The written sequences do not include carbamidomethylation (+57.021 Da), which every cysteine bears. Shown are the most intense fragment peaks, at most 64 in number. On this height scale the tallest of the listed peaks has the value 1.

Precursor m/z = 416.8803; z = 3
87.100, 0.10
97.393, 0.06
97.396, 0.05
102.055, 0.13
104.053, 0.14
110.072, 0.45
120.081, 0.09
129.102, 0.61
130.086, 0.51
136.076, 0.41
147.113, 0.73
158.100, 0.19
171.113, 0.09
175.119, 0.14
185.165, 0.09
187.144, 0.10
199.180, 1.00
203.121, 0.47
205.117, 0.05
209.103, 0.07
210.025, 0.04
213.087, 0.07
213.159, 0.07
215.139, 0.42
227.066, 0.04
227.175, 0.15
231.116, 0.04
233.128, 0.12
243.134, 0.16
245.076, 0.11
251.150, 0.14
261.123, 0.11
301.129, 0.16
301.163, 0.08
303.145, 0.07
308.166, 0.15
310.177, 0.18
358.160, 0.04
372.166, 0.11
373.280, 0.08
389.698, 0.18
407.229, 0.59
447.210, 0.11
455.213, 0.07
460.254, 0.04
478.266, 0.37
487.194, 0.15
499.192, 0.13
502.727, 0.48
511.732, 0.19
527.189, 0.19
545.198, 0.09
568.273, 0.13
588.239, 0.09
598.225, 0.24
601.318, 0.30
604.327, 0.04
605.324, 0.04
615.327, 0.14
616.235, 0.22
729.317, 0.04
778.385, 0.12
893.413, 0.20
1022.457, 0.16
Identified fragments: 102.055 E immonium | 110.072 H immonium | 129.102 y1-H2O | 130.086 y1-NH3 | 136.076 Y immonium | 147.113 y1 | 199.180 a2 | 209.103 internal HA | 215.139 internal IE-CO | 227.066 internal ED-H2O | 227.175 b2 | 233.128 internal PY-CO | 243.134 internal IE | 245.076 internal ED | 261.123 internal PY | 301.129 internal YH | 308.166 y5²⁺ | 310.177 y2 | 358.160 internal IED | 372.166 internal YHA | 389.698 y6²⁺ | 407.229 y3 | 447.210 y7²⁺ | 460.254 y4-H2O | 478.266 y4 | 487.194 internal DYHA | 502.727 y8-H2O²⁺ | 511.732 y8²⁺ | 545.198 internal EDYH | 568.273 y9²⁺ | 615.327 y5 | 778.385 y6 | 893.413 y7 | 1022.457 y8
Interpretation: IIEDYHAPYK (confident, 99%)
Modified residues: none; Molecular formula: C59H85N13O17; Calculated mass: 1247.6186 Da; Matched intensity: 71%; Bond coverage: 9 of 9; Taxon: Porites lobata; Neutral mass: 1247.619 Da; Order not fixed by the main ion series: none

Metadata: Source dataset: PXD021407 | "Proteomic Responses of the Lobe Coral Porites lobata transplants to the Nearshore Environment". The sample is from Porites lobata. The sample: material: coral fragment; extract: host S9 post-mitochondrial protein fraction, tryptic digest. Protease used: trypsin. Instrument: Q Exactive; fragmentation: HCD.